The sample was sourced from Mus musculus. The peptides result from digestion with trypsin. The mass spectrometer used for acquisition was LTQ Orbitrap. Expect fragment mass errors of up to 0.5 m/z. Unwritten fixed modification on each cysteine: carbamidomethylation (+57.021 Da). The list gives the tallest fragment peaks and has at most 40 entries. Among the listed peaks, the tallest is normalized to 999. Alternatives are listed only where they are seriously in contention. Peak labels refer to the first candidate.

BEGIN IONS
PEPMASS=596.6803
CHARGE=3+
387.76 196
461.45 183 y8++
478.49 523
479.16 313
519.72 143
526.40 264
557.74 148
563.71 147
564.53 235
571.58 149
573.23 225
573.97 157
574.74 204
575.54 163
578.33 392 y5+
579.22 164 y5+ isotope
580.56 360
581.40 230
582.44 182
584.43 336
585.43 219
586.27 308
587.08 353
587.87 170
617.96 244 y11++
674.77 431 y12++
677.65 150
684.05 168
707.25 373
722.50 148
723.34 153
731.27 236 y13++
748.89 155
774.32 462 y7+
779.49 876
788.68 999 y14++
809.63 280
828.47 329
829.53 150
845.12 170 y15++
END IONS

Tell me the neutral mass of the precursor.
1787.019 Da, calculated as (m/z − 1.00728) × 3.

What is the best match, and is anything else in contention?
VLDILGKKFPVTENSK
Conf.: 99%

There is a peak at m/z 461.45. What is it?
Identity of m/z 461.45: y8++ - the last 8 residues (FPVTENSK), charge 2+.

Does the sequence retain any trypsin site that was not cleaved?
2 missed: after K7 and K8.

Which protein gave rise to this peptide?
Nicotinamide phosphoribosyltransferase (Nampt, Q99KQ4), residues 324 to 339.

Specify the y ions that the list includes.
y5, y7, y8, y11, y12, y13, y14 and y15.